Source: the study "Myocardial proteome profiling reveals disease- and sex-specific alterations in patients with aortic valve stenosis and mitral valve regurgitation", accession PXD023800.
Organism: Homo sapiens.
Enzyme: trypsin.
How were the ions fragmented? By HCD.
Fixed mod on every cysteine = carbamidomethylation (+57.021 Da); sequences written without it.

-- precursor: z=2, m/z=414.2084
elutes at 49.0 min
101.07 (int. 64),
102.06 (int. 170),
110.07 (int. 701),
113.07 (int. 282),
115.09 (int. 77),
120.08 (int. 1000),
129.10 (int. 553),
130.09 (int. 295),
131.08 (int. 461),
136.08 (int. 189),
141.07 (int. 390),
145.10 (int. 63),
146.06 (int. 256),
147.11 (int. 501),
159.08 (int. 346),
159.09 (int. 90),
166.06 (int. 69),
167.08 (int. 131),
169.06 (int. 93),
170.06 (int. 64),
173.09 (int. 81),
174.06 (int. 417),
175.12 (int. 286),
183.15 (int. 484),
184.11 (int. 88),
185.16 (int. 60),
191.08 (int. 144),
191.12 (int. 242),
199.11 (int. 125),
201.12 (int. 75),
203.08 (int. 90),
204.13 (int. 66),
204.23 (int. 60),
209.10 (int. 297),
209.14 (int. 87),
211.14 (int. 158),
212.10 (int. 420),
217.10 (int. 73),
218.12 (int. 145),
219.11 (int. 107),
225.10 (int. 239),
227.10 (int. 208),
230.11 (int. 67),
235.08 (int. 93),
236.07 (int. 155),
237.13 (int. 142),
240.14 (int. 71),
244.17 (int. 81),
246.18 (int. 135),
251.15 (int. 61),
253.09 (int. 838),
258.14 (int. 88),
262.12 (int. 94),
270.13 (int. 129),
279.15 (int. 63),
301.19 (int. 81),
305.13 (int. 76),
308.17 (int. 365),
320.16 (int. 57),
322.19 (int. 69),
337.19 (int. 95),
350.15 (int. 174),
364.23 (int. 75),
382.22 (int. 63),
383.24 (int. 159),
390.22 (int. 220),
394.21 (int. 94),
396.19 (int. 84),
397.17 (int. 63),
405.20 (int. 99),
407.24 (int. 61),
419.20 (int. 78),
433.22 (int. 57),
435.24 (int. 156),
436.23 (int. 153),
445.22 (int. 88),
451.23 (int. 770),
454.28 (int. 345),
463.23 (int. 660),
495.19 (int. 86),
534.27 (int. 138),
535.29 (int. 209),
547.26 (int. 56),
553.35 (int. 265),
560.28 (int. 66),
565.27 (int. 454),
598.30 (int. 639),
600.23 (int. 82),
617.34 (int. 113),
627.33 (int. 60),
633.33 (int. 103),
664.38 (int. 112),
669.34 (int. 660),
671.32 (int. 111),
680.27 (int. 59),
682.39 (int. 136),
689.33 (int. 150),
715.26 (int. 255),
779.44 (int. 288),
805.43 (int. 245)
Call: GTAFGGW[Trp->Kynurenin]K
Estimated probability: 0.90
Modifications: oxidation to kynurenine on W7
Calculated mass: 826.3974 Da
Error: +5.9 ppm
Intensity explained: 34%
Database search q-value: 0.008
Peaks accounted for:
147.11	y1
337.19	y2
394.21	y3
451.23	y4
598.30	y5
669.34	y6
159.08	b2
230.11	b3
129.10	y1-H2O
130.09	y1-NH3
320.16	y2-NH3
433.22	y4-H2O
141.07	b2-H2O
212.10	b3-H2O
131.08	a2
405.20	precursor-H2O 2+
262.12	int(FGG)
305.13	int(GGW[Trp->Kynurenin])
120.08	immonium F
159.09	immonium W